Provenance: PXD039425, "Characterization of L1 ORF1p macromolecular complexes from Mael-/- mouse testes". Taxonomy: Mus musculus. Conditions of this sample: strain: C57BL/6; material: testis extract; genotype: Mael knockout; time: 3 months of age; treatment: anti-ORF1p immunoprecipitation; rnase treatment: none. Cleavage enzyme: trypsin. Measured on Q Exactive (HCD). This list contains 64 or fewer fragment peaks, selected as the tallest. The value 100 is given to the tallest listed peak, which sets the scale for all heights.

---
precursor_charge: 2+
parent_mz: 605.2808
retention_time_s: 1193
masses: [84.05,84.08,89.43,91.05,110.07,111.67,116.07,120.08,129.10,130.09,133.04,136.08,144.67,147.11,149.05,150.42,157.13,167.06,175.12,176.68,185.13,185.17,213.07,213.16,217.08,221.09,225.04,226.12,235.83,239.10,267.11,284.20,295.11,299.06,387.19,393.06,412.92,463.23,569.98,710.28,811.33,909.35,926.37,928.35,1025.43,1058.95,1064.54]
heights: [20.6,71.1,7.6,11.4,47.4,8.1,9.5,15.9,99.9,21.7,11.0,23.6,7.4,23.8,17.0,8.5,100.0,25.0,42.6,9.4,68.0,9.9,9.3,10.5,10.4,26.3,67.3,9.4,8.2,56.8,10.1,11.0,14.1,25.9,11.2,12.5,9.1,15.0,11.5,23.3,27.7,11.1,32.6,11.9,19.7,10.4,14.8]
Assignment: ALVDTSC[+57.0215]SSNR
Confidence: 0.99
Mods: carbamidomethylation on C7
Theoretical neutral mass: 1208.5456 Da
Precursor error: +1.2 ppm
Explained intensity: 32%
Observed mass: 1208.547 Da
Identified fragments: 133.04 -> imm C(cam), 157.13 -> a2, 175.12 -> y1, 185.13 -> b2, 284.20 -> b3, 463.23 -> y4, 710.28 -> y6, 811.33 -> y7, 909.35 -> y8-NH3, 926.37 -> y8, 1025.43 -> y9